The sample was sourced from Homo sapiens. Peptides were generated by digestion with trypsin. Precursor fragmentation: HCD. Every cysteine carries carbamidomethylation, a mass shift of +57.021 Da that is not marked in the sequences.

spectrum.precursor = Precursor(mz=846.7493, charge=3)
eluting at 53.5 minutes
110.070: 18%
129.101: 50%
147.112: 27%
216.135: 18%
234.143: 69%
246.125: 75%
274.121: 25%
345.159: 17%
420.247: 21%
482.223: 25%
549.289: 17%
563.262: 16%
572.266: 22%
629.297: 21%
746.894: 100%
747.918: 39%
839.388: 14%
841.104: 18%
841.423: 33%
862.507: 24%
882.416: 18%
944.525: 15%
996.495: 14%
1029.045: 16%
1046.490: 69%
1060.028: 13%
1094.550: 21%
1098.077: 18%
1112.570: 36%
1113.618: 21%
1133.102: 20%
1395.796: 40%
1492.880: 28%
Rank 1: CIAHFCEKPPSVSYSILESVSK, 0.99
Mods: only the fixed ones
Elemental formula: C112H176N28O35S2
Calculated mass: 2537.2294 Da
Error: -1.3 ppm
Protein: Sushi, von Willebrand factor type A, EGF and pentraxin domain-containing protein 1 (SVEP1, Q4LDE5)
Protein positions: 2078-2099
Order taken from the database: C1-I2, C6-K8, P10-V12, S13-L17, S19-V20
Fragment assignments:
Imm-H 110.07
y(1)-H2O 129.10
y(1) 147.11
y(2)-H2O 216.14
y(2) 234.14
a(2) 246.13
b(2) 274.12
b(3) 345.16
y(4) 420.25
b(4) 482.22
y(5) 549.29
b(9)-H2O++ 563.26
b(9)++ 572.27
b(5) 629.30
y(14)++ 746.89
y(10) 1112.57